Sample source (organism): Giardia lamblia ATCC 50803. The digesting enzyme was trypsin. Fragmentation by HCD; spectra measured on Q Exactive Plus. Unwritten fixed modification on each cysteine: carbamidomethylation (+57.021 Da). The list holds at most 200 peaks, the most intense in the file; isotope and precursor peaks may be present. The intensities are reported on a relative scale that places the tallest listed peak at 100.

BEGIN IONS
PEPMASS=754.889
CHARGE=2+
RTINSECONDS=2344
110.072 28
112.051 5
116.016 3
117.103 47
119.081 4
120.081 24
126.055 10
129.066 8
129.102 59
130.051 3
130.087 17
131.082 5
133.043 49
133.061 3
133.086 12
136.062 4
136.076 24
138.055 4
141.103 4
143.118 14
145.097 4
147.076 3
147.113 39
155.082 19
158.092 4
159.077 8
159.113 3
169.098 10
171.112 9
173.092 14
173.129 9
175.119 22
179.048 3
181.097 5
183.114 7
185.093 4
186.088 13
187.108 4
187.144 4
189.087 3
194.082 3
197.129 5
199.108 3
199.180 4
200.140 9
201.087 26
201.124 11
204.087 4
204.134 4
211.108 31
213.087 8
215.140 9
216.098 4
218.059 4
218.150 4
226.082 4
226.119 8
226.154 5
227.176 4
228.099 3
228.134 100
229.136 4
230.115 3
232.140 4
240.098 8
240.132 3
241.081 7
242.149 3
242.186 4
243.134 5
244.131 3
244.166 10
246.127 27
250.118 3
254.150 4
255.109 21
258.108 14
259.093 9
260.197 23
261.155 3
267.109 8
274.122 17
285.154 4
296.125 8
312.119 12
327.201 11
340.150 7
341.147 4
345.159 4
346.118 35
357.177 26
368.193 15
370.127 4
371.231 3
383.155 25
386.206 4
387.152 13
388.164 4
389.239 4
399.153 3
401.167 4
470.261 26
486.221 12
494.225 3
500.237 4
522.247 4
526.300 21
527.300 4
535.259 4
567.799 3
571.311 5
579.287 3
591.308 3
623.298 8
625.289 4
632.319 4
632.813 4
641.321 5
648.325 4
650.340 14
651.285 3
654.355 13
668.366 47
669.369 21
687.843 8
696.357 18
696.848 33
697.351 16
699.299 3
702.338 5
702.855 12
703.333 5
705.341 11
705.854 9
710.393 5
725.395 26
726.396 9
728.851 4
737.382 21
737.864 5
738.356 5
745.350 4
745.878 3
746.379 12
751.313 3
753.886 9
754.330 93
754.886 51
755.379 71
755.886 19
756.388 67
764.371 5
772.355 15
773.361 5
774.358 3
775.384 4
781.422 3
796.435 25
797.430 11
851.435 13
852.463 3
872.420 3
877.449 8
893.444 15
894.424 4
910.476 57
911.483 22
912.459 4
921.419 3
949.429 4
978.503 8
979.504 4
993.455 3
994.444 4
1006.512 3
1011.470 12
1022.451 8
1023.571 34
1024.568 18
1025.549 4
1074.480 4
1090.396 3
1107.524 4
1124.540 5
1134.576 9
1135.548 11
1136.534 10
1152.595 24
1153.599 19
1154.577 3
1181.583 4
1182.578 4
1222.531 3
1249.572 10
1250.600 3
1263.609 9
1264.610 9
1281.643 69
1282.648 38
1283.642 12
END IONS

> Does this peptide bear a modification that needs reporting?
None to report.

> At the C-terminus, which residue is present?
K = lysine.

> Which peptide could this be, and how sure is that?
VQEELNAAQHELK
Probability correct: 99%
Runners-up: none

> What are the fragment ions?
110.072 imm H; 129.102 y1-H2O; 130.087 y1-NH3; 147.113 y1; 158.092 internal-NA-CO; 186.088 internal-NA; 200.140 a2; 211.108 b2-NH3; 215.140 internal-EL-CO; 228.134 b2; 229.136 b2 iso1; 230.115 internal-QE-CO; 240.098 internal-QE-H2O; 241.081 internal-EE-H2O; 242.186 y2-H2O; 243.134 internal-EL; 258.108 internal-QE; 259.093 internal-EE; 260.197 y2; 267.109 internal-HE; 340.150 b3-NH3; 357.177 b3; 371.231 y3-H2O; 387.152 internal-QEE; 389.239 y3; 486.221 b4; 500.237 internal-QEEL; 526.300 y4; 527.300 y4 iso1; 567.799 y10-H2O++; 625.289 b11++; 632.319 y11-H2O++; 632.813 y11-NH3++; 641.321 y11++; 654.355 y5; 696.357 y12-H2O++; 696.848 y12-NH3++; 697.351 y12-NH3++ iso1; 725.395 y6; 726.396 y6 iso1; 745.878 precursor-H2O++; 746.379 precursor-NH3++; 754.886 precursor++; 796.435 y7; 893.444 y8-NH3; 910.476 y8; 911.483 y8 iso1; 1023.571 y9; 1024.568 y9 iso1; 1152.595 y10; 1153.599 y10 iso1; 1249.572 b11; 1264.610 y11-NH3; 1281.643 y11; 1282.648 y11 iso1; 1283.642 y11 iso2

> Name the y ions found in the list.
y1, y2, y3, y4, y5, y6, y7, y8, y9, y10 and y11.

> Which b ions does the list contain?
b2, b3, b4 and b11.

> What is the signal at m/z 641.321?
m/z 641.321 is labelled y11++, which refers to the last 11 residues (EELNAAQHELK), charge 2+.